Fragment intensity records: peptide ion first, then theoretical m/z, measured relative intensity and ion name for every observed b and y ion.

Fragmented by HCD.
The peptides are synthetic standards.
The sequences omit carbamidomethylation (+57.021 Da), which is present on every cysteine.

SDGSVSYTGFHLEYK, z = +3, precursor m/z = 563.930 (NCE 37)
[
(203.066 100) [b2];
(994.499 70) [y8];
(310.176 59) [y2];
(893.452 52) [y7];
(689.362 39) [y5];
(1244.595 38) [y10];
(552.303 35) [y4];
(260.088 34) [b3];
(147.113 32) [y1];
(1157.563 21) [y9];
(497.753 19) [y8++];
(439.219 17) [y3];
(622.801 14) [y10++];
(836.430 14) [y6];
(347.120 12) [b4];
(447.229 12) [y7++];
(579.285 12) [y9++];
(345.184 5) [y5++]
]

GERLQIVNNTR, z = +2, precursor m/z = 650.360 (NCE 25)
[
(557.328 100) [y9++];
(175.119 35) [y1];
(343.172 33) [b3];
(957.548 32) [y8];
(716.405 26) [y6];
(603.321 23) [y5];
(844.464 22) [y7];
(796.468 21) [b7];
(1125.601 10) [b10];
(910.510 8) [b8];
(697.399 7) [b6];
(187.071 6) [b2]
]

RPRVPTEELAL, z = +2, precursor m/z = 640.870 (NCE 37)
[
(483.262 100) [b8++];
(132.102 57) [y1];
(539.804 50) [b9++];
(575.322 37) [b10++];
(418.741 23) [b7++];
(203.139 15) [y2];
(1124.631 13) [y10];
(965.516 10) [b8];
(254.161 7) [b2];
(1027.578 5) [y9];
(509.331 3) [b4];
(1078.600 3) [b9];
(354.219 2) [b6++]
]

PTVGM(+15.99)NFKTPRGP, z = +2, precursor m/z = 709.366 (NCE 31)
[
(426.246 100) [y4];
(527.294 78) [y5];
(610.316 68) [y11++];
(660.840 49) [y12++];
(655.389 48) [y6];
(199.108 45) [b2];
(916.500 39) [y8];
(560.782 38) [y10++];
(802.457 35) [y7];
(1120.557 28) [y10];
(623.324 17) [b11++];
(1063.535 15) [y9];
(891.439 14) [b8];
(116.071 9) [y1]
]

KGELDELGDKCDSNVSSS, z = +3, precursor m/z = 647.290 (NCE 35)
[
(193.082 100) [y2];
(781.344 93) [b14++];
(672.320 77) [b6];
(957.452 58) [b9];
(785.404 55) [b7];
(543.277 49) [b5];
(106.050 40) [y1];
(428.250 30) [b4];
(680.806 30) [b12++];
(280.114 20) [y3];
(724.322 15) [b13++];
(842.425 15) [b8];
(315.166 13) [b3];
(186.124 12) [b2];
(830.878 10) [b15++]
]

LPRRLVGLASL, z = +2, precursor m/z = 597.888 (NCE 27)
[
(541.346 100) [y10++];
(219.134 13) [y2];
(532.340 10) [b10++];
(132.102 9) [y1];
(488.824 9) [b9++];
(492.819 4) [y9++];
(523.346 4) [b4];
(453.306 3) [b8++]
]

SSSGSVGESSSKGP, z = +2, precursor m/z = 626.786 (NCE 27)
[
(748.347 100) [y8];
(173.092 36) [y2];
(562.283 30) [y6];
(847.416 29) [y9];
(539.754 24) [y12++];
(116.071 18) [y1];
(991.469 18) [y11];
(691.326 17) [y7];
(1078.501 15) [y12];
(175.071 14) [b2];
(934.448 14) [y10];
(505.225 12) [b6];
(1137.502 12) [b13];
(475.251 12) [y5];
(1080.480 11) [b12];
(406.157 11) [b5];
(301.187 9) [y3];
(388.219 9) [y4];
(319.125 5) [b4];
(583.270 4) [y13++];
(569.255 4) [b13++];
(778.321 3) [b9];
(496.238 3) [y11++];
(952.385 2) [b11];
(262.103 2) [b3];
(424.211 2) [y9++];
(467.727 2) [y10++];
(865.353 1) [b10];
(540.744 1) [b12++]
]

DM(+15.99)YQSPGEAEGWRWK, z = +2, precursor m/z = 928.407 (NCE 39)
[
(263.070 100) [b2];
(1215.591 61) [y10];
(732.394 30) [y5];
(1302.623 29) [y11];
(932.474 21) [y7];
(1118.538 16) [y9];
(426.133 14) [b3];
(861.437 10) [y6];
(489.293 8) [y3];
(333.192 8) [y2];
(147.113 6) [y1];
(608.299 6) [y10++];
(1430.681 5) [y12];
(675.373 5) [y4];
(1061.516 4) [y8];
(1593.745 3) [y13];
(554.192 2) [b4]
]

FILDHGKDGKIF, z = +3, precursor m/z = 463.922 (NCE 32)
[
(451.248 100) [y8++];
(565.304 99) [y10++];
(166.086 45) [y1];
(279.170 36) [y2];
(508.762 33) [y9++];
(261.160 31) [b2];
(621.846 31) [y11++];
(556.298 29) [b10++];
(764.430 21) [y7];
(464.287 8) [y4];
(901.489 6) [y8];
(612.840 6) [b11++];
(579.314 5) [y5];
(707.409 5) [y6];
(1016.516 4) [y9];
(407.265 3) [y3];
(382.719 2) [y7++];
(489.271 1) [b4];
(626.330 1) [b5]
]

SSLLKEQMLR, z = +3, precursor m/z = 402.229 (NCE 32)
[
(676.345 100) [y5];
(402.723 58) [y6++];
(804.440 52) [y6];
(547.302 36) [y4];
(459.265 34) [y7++];
(175.119 32) [y1];
(175.071 20) [b2];
(419.243 16) [y3];
(917.524 13) [y7];
(288.203 12) [y2];
(559.324 10) [y9++];
(515.807 7) [y8++];
(393.721 1) [b7++]
]

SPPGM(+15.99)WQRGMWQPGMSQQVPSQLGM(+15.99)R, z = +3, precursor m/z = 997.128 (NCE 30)
[
(804.403 100) [y7];
(766.371 36) [y14++];
(1458.641 28) [b12];
(185.092 27) [b2];
(903.472 22) [y8];
(1531.736 16) [y14];
(729.824 15) [b12++];
(1031.530 14) [y9];
(1246.621 14) [y11];
(1403.146 13) [y24++];
(988.961 9) [y17++];
(402.705 9) [y7++];
(872.381 9) [b15++];
(1093.490 8) [b19++];
(1330.582 8) [b11];
(175.119 7) [y1];
(379.176 7) [y3];
(1159.551 6) [y20++];
(1159.589 6) [y10];
(1043.956 6) [b18++];
(707.350 5) [y6];
(339.166 5) [b4];
(492.260 5) [y4];
(806.861 4) [b14++];
(665.795 4) [b11++];
(282.145 4) [b3];
(1144.503 2) [b10];
(956.441 2) [b8];
(1354.619 2) [y23++];
(620.318 1) [y5];
(322.154 1) [y2]
]